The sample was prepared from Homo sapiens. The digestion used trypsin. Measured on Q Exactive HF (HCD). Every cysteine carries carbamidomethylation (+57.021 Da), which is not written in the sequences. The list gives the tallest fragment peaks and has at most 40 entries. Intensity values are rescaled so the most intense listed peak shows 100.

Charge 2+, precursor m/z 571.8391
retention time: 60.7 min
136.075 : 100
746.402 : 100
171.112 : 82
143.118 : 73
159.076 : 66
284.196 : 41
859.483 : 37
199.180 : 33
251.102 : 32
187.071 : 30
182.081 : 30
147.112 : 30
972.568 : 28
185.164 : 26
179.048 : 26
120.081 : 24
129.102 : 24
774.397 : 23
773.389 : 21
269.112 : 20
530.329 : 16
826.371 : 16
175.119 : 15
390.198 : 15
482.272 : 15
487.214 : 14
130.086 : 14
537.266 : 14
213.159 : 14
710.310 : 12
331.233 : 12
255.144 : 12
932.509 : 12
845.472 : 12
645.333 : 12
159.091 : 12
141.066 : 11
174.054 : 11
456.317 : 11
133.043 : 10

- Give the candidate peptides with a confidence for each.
  AVLISEAQAIK [high]

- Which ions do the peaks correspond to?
  - 129.102: y1-H2O
- 130.086: y1-NH3
- 143.118: a2
- 147.112: y1
- 171.112: b2
- 284.196: b3
- 331.233: y3
- 530.329: y5
- 746.402: y7
- 859.483: y8
- 972.568: y9